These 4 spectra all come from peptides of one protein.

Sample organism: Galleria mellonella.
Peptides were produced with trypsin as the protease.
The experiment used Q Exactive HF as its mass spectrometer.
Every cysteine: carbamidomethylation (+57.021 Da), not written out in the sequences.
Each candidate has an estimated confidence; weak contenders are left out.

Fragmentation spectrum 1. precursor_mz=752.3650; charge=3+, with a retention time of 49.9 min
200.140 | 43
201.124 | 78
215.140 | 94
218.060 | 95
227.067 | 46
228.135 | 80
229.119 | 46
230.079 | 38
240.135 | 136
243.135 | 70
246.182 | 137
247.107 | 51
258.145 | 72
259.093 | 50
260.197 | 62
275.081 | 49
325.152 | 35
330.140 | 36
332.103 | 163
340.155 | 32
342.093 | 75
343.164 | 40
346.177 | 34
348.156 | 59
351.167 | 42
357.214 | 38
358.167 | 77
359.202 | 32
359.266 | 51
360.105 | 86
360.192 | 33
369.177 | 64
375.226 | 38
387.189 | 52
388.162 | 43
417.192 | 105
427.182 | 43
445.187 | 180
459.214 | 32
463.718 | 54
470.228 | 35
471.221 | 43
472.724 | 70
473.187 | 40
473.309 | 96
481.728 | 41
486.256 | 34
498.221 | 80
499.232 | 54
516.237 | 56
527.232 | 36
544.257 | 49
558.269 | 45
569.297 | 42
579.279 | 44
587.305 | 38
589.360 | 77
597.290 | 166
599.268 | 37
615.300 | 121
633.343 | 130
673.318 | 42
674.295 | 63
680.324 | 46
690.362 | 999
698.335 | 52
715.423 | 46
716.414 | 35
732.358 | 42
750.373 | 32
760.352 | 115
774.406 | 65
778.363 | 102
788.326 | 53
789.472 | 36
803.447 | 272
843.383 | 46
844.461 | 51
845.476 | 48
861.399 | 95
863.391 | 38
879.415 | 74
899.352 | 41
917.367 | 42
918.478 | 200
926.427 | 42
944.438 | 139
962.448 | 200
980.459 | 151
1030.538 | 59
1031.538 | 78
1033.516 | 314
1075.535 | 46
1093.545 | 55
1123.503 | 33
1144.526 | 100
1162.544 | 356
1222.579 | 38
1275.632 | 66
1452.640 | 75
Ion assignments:
246.182 → y2 +VK
359.266 → y3 +I
473.309 → y4 +N
633.343 → y5 +C
690.362 → y6 +G
803.447 → y7 +I
918.478 → y8 +D
1162.544 → y10 +ED
1275.632 → y11 +I
258.145 → b2 +EK
387.189 → b3 +E
615.300 → b5 +EV
778.363 → b6 +Y
879.415 → b7 +T
980.459 → b8 +T
1093.545 → b9 +I
1222.579 → b10 +E
1452.640 → b12 +DD
1144.526 → y10-18
680.324 → y12-17(2+)
240.135 → b2-18
369.177 → b3-18
498.221 → b4-18
597.290 → b5-18
760.352 → b6-18
861.399 → b7-18
962.448 → b8-18
481.728 → b8-18(2+)
1075.535 → b9-18
587.305 → a5
750.373 → a6
200.140 → internal NI-28
201.124 → internal EV-28
215.140 → internal TI
218.060 → internal GC
228.135 → internal NI
229.119 → internal EV
243.135 → internal IE
259.093 → internal EE
275.081 → internal CN
332.103 → internal GCN
342.093 → internal EDD-18
360.105 → internal EDD
445.187 → internal IGCN
473.187 → internal IEDD
486.256 → internal KEEV
Possible peptides:
1. EKEEVYTTIEDDIGCNIVK (prob. 99%)

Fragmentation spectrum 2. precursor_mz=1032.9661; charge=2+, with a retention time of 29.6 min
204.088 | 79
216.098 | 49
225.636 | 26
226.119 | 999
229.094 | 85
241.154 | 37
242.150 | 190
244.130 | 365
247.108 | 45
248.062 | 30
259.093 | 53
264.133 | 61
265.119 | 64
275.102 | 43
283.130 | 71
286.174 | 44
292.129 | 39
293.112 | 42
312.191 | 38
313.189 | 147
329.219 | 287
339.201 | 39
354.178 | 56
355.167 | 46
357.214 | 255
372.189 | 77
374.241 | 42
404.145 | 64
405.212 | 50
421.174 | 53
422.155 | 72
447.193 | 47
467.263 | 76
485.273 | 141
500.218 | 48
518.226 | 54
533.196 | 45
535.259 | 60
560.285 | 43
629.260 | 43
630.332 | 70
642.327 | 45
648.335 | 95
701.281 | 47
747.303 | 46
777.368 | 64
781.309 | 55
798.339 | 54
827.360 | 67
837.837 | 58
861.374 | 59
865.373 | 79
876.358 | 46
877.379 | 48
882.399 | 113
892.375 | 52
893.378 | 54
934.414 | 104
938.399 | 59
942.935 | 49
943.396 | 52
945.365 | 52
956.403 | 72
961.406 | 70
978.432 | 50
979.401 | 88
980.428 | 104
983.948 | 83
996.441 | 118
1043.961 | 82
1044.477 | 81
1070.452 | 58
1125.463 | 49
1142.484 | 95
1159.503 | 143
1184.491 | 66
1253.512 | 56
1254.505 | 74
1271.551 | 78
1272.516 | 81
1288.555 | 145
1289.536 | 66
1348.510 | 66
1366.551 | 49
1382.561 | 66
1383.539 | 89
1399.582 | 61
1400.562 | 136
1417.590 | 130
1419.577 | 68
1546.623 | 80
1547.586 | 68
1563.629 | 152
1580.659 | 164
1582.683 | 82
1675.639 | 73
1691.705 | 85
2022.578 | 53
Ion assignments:
283.130 → y2 +TY
882.399 → y7
996.441 → y8 +N
1159.503 → y9 +Y
1288.555 → y10 +E
1417.590 → y11 +E
1580.659 → y12 +Y
244.130 → b3 +ATA
357.214 → b4 +L
485.273 → b5 +Q
648.335 → b6 +Y
265.119 → y2-18
865.373 → y7-17
978.432 → y8-18
1142.484 → y9-17
1399.582 → y11-18
1400.562 → y11-17
1563.629 → y12-17
938.399 → y15-17(2+)
226.119 → b3-18
339.201 → b4-18
467.263 → b5-18
630.332 → b6-18
329.219 → a4
216.098 → internal NT
229.094 → internal NN
242.150 → internal LQ
259.093 → internal EE
264.133 → internal QY-28
275.102 → internal YE-18
292.129 → internal QY
293.112 → internal YE
313.189 → internal ALQ
354.178 → internal NKE-18
372.189 → internal NKE
404.145 → internal YEE-18
405.212 → internal LQY
421.174 → internal QYE
422.155 → internal YEE
Possible peptides:
1. ATALQYEEYNKENNNTY (prob. 99%)

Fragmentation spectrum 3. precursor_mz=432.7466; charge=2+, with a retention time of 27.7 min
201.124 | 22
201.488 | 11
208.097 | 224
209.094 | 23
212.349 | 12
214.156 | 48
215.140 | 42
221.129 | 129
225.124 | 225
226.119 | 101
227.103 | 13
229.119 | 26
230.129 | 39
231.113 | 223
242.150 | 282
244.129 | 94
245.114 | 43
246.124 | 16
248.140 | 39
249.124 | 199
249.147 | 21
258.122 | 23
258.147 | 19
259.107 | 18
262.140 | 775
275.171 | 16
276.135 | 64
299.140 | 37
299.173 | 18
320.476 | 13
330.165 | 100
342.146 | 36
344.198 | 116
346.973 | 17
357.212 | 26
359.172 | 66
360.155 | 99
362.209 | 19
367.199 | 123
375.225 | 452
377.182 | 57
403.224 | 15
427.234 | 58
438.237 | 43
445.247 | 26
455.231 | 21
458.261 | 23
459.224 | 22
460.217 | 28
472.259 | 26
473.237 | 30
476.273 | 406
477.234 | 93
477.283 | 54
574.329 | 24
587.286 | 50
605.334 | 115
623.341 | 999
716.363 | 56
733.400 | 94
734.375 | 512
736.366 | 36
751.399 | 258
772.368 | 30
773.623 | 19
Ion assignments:
262.140 → y2 +DK
375.225 → y3 +L
476.273 → y4 +T
623.341 → y5 +F
751.399 → y6 +Q
242.150 → b2 +LQ
244.129 → y2-18
245.114 → y2-17
357.212 → y3-18
458.261 → y4-18
230.129 → y4-17(2+)
605.334 → y5-18
734.375 → y6-17
367.199 → y6-18(2+)
225.124 → b2-17
472.259 → b4-18
473.237 → b4-17
214.156 → a2
201.124 → internal LD-28
215.140 → internal TL
221.129 → internal FT-28
229.119 → internal LD
231.113 → internal FT-18
248.140 → internal QF-28
249.124 → internal FT
276.135 → internal QF
330.165 → internal TLD
344.198 → internal FTL-18
359.172 → internal QFT-18
362.209 → internal FTL
377.182 → internal QFT
477.234 → internal FTLD
Possible peptides:
1. LQFTLDK (prob. 99%)

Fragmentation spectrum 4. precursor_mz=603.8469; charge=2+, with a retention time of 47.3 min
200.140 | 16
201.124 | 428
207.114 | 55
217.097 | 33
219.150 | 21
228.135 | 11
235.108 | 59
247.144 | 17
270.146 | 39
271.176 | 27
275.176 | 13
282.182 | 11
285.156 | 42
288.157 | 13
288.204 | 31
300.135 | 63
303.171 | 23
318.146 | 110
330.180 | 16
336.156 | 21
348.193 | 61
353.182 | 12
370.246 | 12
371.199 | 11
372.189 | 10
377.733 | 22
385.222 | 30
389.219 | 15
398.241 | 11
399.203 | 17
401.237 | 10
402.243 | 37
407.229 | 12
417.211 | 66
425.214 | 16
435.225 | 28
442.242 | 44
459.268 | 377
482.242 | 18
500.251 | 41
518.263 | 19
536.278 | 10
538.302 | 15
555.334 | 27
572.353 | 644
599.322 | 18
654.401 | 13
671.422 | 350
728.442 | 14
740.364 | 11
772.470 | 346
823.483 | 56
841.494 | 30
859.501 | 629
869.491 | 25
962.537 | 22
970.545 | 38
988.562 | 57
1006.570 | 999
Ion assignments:
288.204 → y2 +IR
402.243 → y3 +N
459.268 → y4 +G
572.353 → y5 +I
671.422 → y6 +V
772.470 → y7 +T
859.501 → y8 +S
1006.570 → y9 +F
201.124 → b2 +TV
348.193 → b3 +F
435.225 → b4 +S
536.278 → b5 +T
271.176 → y2-17
385.222 → y3-17
442.242 → y4-17
654.401 → y6-17
377.733 → y7-18(2+)
841.494 → y8-18
988.562 → y9-18
330.180 → b3-18
417.211 → b4-18
518.263 → b5-18
407.229 → a4
200.140 → internal NI-28
207.114 → internal FS-28
217.097 → internal FS-18
219.150 → internal VF-28
228.135 → internal NI
235.108 → internal FS
247.144 → internal VF
270.146 → internal STV-18
285.156 → internal IGN
288.157 → internal STV
318.146 → internal FST-18
336.156 → internal FST
398.241 → internal IGNI
401.237 → internal STVI
Possible peptides:
1. TVFSTVIGNIR (prob. 99%)

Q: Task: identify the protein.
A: Juvenile hormone-binding protein-like (LOC113509632, A0A6J1W7P3).

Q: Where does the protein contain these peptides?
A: LQFTLDK (65-71), EKEEVYTTIEDDIGCNIVK (190-208), TVFSTVIGNIR (209-219), ATALQYEEYNKENNNTY (220-236).

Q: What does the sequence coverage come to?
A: Coverage = 54/236 residues = 23%.